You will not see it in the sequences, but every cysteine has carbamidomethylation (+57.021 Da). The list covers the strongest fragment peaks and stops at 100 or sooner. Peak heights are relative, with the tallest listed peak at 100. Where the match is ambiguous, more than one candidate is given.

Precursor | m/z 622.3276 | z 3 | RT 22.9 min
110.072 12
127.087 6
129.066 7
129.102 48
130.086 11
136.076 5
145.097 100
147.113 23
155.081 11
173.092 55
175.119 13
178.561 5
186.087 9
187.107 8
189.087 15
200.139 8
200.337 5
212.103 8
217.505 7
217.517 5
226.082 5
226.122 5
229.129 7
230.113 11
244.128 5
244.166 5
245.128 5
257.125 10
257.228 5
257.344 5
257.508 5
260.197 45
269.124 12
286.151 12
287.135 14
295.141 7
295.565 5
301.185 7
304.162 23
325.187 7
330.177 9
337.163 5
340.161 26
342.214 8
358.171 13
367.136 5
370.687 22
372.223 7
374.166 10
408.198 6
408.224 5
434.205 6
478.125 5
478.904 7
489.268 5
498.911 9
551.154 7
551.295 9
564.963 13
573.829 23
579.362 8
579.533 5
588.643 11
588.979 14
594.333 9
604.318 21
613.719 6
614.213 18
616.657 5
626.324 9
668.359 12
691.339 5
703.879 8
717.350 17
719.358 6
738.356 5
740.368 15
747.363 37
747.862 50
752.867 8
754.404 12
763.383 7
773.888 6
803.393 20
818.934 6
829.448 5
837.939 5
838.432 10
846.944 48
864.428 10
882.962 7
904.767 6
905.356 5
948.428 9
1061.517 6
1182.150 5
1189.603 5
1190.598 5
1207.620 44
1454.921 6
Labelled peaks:
m/z 147.113: y1 +K
m/z 260.197: y2 +L
m/z 489.268: y4 +ND
m/z 626.324: y5 +H
m/z 763.383: y6 +H
m/z 864.428: y7 +T
m/z 1207.620: y10 +PFV
m/z 604.318: y10²⁺
m/z 668.359: y11²⁺ +K
m/z 703.879: y12²⁺ +A
m/z 754.404: y13²⁺ +T
m/z 846.944: y16²⁺ +GGA
m/z 564.963: y16³⁺
m/z 588.643: y17³⁺ +A
m/z 173.092: b2 +TA
m/z 230.113: b3 +G
m/z 287.135: b4 +G
m/z 358.171: b5 +A
m/z 803.393: b16²⁺
m/z 129.102: y1-H2O
m/z 130.086: y1-NH3
m/z 1189.603: y10-H2O
m/z 1190.598: y10-NH3
m/z 837.939: y16-H2O²⁺
m/z 838.432: y16-NH3²⁺
m/z 155.081: b2-H2O
m/z 212.103: b3-H2O
m/z 269.124: b4-H2O
m/z 340.161: b5-H2O
m/z 145.097: a2
m/z 330.177: a5
m/z 616.657: precursor-NH3³⁺
m/z 129.066: internal AG
m/z 186.087: internal AGG
m/z 200.139: internal AK
m/z 244.128: internal ATA
m/z 245.128: internal PF
m/z 257.125: internal AGGA
m/z 301.185: internal TAK
m/z 367.136: internal HND
m/z 372.223: internal ATAK
m/z 719.358: internal PFVTHH
m/z 110.072: H immonium
m/z 588.979: y17³⁺ M+1
Best match: TAGGATAKPFVTHHNDLK, firm
PTMs: none
Calculated monoisotopic mass: 1863.9591 Da
Matched intensity: 58%
Backbone bonds with an ion: 14 of 17
From protein: Lysine--tRNA ligase (A0A0F7SKV8)
Peptide ends: one end was not made by the enzyme

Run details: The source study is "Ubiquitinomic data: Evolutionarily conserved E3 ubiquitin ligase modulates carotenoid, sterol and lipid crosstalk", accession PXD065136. The sample was obtained from Phaffia rhodozyma. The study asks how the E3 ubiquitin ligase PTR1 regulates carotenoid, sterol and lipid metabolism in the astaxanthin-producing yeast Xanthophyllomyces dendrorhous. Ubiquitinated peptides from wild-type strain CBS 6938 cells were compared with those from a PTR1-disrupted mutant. Sample conditions: strain: CBS 6938; genotype: wild type; material: cells; time: 12 h culture; extract: K-ε-GG ubiquitin remnant peptide enrichment. The digesting enzyme was trypsin. Instrument used: Q Exactive HF-X. Fragmentation used: HCD.